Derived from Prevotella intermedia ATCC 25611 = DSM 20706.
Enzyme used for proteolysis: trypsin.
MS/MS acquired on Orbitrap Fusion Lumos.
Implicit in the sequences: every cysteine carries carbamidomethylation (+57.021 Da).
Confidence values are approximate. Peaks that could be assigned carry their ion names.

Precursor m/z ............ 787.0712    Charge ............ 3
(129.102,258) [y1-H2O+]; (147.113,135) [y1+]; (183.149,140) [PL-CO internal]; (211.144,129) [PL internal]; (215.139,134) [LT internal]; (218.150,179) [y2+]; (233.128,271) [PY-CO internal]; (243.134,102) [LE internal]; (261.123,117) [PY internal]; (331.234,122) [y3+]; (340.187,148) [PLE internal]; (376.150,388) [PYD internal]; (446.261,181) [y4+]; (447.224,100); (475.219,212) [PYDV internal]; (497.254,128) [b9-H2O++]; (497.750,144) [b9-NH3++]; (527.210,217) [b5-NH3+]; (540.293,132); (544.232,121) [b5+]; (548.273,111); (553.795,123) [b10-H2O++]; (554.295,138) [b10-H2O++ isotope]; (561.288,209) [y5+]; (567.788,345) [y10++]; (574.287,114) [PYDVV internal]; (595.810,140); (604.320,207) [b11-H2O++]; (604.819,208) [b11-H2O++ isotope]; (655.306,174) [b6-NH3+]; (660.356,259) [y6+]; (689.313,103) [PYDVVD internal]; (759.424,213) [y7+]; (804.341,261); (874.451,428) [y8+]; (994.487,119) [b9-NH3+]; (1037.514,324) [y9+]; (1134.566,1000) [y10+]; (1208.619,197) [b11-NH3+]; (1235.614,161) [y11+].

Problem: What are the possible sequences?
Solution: QGDKDKPLELTPYDVVDDIAK (firm)

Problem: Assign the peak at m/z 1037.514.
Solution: m/z 1037.514 is labelled y9+, which refers to the last 9 residues (YDVVDDIAK), charge 1+.